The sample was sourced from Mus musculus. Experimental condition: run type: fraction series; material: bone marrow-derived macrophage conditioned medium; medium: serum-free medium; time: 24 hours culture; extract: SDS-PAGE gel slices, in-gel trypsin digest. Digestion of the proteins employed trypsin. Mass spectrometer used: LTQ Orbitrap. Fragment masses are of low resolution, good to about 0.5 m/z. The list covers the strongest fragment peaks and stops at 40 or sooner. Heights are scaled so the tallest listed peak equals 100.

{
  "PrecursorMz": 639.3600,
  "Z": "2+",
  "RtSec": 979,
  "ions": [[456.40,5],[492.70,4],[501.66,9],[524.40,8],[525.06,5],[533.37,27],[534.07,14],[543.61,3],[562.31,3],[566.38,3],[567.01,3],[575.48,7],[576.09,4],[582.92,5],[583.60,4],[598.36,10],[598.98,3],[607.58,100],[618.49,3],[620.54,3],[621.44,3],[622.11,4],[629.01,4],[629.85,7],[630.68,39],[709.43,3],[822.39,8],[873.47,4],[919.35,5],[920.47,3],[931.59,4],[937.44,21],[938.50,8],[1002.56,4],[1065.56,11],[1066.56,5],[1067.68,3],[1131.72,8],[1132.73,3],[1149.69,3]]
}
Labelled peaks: [(630.68, "parent-H2O 2+"), (533.37, "y9 2+"), (937.44, "y8"), (1065.56, "y9"), (938.50, "y8 13C"), (1131.72, "b10"), (822.39, "y7"), (582.92, "y10 2+"), (1066.56, "y9 13C"), (456.40, "b4"), (931.59, "b8"), (1002.56, "b9"), (1132.73, "b10 13C"), (709.43, "y6"), (562.31, "y5")]
Possible sequences:
* IVKDLM[Oxidation]SKAEK, 99%
Bonds covered: 9 of 10
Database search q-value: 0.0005
Protein: Phosphoglycerate kinase 1 (Pgk1, P09411)
Location: 265-275
Species: Mus musculus
Order not fixed by the main ion series: S7-K8